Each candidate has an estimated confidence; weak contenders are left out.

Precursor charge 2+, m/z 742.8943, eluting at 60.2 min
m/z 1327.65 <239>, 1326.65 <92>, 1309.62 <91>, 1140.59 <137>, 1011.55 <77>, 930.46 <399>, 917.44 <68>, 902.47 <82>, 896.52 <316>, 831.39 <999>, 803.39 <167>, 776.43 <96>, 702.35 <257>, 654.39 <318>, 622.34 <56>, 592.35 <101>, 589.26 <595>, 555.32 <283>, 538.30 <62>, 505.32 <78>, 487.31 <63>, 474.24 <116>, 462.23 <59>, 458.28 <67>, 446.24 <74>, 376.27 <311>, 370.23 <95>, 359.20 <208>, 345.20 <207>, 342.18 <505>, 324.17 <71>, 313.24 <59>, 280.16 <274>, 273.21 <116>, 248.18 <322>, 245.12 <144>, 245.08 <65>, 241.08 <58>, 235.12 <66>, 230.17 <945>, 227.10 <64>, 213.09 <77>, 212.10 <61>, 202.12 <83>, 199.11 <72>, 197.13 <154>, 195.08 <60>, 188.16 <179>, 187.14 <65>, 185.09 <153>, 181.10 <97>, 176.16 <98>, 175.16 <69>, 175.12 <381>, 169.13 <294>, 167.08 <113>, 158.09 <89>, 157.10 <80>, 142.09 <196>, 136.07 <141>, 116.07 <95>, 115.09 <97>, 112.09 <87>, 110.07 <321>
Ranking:
* (tmt)-DEDLEVPVPSR: 99%
Elemental formula: C61[13C]4H106N15[15N]O23 | Precursor error: +1.3 ppm | Matched intensity: 64% | Bonds covered: 8 of 10 | Species: Homo sapiens | Peptide ends: one end was not made by the enzyme | Stretches of unproven order: P7-V8, P9-S10
Peak identities: y1+ = 175.12, y3+ = 359.20, y5+ = 555.32, y6+ = 654.39, y8+ = 896.52, y9+ = 1011.55, y10+ = 1140.59, b1+ = 345.20, b2+ = 474.24, b3+ = 589.26, b4+ = 702.35, b5+ = 831.39, b6+ = 930.46, y1-NH3+ = 158.09, y2-NH3+ = 245.12, y3-NH3+ = 342.18, y5-NH3+ = 538.30, a2+ = 446.24, a5+ = 803.39, a6+ = 902.47, int. PS-CO = 157.10, int. PS-H2O = 167.08, int. VP-CO = 169.13, int. PS = 185.09, int. VP = 197.13, int. ED = 245.08, R-NH3 immonium = 112.09, whole tag = 230.17

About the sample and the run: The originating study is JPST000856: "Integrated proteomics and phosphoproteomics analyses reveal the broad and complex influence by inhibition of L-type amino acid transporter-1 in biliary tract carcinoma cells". Sample from Homo sapiens. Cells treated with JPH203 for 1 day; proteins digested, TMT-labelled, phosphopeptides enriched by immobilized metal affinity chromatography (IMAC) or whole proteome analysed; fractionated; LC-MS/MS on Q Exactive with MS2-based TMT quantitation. The sample: strain: KKU-213; material: biliary tract cancer cells; extract: IMAC phosphopeptide enrichment. Protease for the digest: trypsin. The spectra were recorded on Q Exactive.